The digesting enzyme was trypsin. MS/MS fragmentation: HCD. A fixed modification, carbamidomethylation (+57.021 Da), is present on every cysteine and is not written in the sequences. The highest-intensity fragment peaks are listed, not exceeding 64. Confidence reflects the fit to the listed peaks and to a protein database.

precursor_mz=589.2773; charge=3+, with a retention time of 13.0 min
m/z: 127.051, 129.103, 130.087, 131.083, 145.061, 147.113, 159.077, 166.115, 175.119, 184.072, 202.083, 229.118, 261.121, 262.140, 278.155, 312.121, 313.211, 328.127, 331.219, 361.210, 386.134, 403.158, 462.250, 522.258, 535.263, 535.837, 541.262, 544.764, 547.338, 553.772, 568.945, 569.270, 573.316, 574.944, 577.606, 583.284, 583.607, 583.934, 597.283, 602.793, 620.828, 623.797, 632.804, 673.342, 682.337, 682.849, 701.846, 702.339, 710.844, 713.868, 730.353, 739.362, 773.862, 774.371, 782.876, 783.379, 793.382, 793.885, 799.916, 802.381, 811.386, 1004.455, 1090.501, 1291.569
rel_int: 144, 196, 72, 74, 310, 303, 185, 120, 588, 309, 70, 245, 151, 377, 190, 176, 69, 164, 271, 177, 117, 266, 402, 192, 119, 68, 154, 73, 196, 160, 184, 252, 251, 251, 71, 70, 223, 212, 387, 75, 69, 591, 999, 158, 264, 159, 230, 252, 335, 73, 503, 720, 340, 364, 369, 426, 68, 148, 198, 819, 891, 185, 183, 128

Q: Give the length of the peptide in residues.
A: The peptide is 17 residues long.

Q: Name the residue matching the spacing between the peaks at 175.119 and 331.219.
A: With a residue mass of 156.101, arginine (R) matches the gap of 156.100.

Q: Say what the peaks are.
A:
ion	m/z
y1 +R	175.119
y2 +R	331.219
y2 2+	166.115
y9 2+	553.772
y10 2+ +S	597.283
y11 2+ +A	632.804
y12 2+ +V	682.337
y13 2+ +G	710.844
y14 2+ +G	739.362
y15 2+ +S	782.876
y16 2+ +G	811.386
y16 3+	541.262
b1 +(carb)-T	145.061
b2 +G	202.083
b5 +SGG	403.158
y2-H2O	313.211
y9-H2O 2+	544.764
y11-H2O 2+	623.797
y12-H2O 2+	673.342
y13-H2O 2+	701.846
y13-NH3 2+	702.339
y14-H2O 2+	730.353
y15-H2O 2+	773.862
y15-NH3 2+	774.371
y16-H2O 2+	802.381
b2-H2O	184.072
b4-H2O	328.127
a3	261.121
p-NH3 3+	583.607
int AS-CO	131.083
int AS	159.077
y15 2+ 13C	783.379

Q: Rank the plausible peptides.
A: (carb)-TGSGGVASSSESNRDRR, 0.99